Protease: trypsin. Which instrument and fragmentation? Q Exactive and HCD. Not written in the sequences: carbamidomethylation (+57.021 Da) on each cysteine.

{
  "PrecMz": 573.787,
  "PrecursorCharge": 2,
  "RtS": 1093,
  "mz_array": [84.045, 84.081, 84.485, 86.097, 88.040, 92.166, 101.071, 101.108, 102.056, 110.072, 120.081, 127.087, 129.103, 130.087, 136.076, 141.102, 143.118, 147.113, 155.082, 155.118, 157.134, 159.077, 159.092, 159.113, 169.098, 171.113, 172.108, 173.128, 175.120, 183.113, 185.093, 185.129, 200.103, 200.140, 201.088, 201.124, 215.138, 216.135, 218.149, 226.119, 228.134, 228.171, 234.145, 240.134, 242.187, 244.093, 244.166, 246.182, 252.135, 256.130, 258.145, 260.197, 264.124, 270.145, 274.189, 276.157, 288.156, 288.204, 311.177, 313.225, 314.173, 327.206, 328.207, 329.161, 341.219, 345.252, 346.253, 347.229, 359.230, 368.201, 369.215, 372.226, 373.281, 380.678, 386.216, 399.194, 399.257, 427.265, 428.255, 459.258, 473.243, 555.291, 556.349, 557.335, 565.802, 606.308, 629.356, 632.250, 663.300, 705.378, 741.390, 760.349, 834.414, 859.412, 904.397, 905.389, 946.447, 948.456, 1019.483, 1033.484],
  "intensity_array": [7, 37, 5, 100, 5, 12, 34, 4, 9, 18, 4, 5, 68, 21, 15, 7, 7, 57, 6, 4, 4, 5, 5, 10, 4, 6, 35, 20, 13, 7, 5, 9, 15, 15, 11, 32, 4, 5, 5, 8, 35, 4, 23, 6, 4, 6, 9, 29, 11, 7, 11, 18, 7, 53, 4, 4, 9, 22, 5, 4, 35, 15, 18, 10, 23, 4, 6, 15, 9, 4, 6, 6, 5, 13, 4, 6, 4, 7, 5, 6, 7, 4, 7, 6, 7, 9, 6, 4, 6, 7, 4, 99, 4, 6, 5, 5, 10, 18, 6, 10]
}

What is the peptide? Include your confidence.
ISSVPGNSEEK (prob. 99%)

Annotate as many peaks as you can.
[(86.097, "immonium L/I"), (760.349, "y7"), (129.103, "y1-18"), (147.113, "y1"), (270.145, "b3-18"), (84.081, "immonium K-17"), (201.124, "b2"), (130.087, "y1-17"), (173.128, "a2"), (380.678, "y7^2"), (258.145, "y2-18"), (1033.484, "y10"), (946.447, "y9"), (102.056, "immonium E"), (288.156, "b3"), (183.113, "b2-18"), (84.045, "immonium E-18"), (369.215, "b4-18"), (663.300, "y6"), (859.412, "y8"), (276.157, "y2"), (101.108, "immonium K")]

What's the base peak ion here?
The peak at m/z 86.097 is the ion immonium L/I, which here means the immonium ion of leucine or isoleucine.

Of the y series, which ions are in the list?
y1, y2, y6, y7, y8, y9 and y10.